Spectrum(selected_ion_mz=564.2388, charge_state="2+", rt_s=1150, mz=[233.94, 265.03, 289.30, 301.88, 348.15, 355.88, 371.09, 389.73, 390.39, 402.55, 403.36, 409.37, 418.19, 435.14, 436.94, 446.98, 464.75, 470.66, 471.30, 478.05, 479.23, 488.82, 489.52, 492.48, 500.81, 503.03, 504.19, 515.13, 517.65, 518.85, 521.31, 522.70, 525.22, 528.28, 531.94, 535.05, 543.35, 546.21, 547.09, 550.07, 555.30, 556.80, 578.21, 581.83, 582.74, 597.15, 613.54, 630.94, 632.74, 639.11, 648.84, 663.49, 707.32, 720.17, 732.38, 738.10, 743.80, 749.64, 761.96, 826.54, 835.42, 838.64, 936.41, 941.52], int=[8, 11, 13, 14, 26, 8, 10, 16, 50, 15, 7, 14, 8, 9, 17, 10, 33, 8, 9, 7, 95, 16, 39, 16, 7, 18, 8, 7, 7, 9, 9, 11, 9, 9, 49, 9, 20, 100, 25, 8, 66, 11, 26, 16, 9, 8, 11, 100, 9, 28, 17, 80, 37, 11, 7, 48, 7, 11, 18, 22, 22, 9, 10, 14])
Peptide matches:
* GEDYC(+71.04)VTNR - 0.90
Chemical formula: C45H70N14O18S | Precursor mass error: -7.3 ppm | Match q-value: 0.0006 | Source protein: Adenylyl-sulfate reductase subunit alpha (aprA, A0ABQ0E4A1) | Location: 304-312 | Taxon: Desulfovibrio falkowii | Precursor neutral mass: 1126.463 Da
Annotation:
  663.49 y5+
  555.30 precursor-H2O++
  390.39 y3+
  738.10 b6+
  489.52 y4+
  639.11 b5+
  826.54 y6+
  941.52 y7+
  289.30 y2+
  936.41 b8-NH3+
  471.30 y7++ or y4-H2O+

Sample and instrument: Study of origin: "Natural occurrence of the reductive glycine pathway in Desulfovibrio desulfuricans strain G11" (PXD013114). Sampled organism(s): Desulfovibrio falkowii. Tests whether Desulfovibrio desulfuricans strain G11 fixes CO2 through the reductive glycine pathway. Label-free proteomes of cells grown autotrophically (H2/CO2/sulphate) were compared with cells grown heterotrophically with added acetate (acetate/H2/CO2/sulphate), in biological replicates; only two heterotrophic runs are in this set. Cell pellets sonicated; 10 µg protein on C18 Empore stage-tip, DTT reduction, alkylation, on-tip trypsin digestion; nanoLC (Magic C18AQ) with LTQ-Orbitrap XL, label-free. Recorded for this sample: strain: G11 (DSM 7057); material: cells; medium: heterotrophic (acetate/H2/CO2/sulphate); time: late exponential phase. Cleaved with trypsin. The method of fragmentation was CID. Fragment tolerance: 0.5 m/z.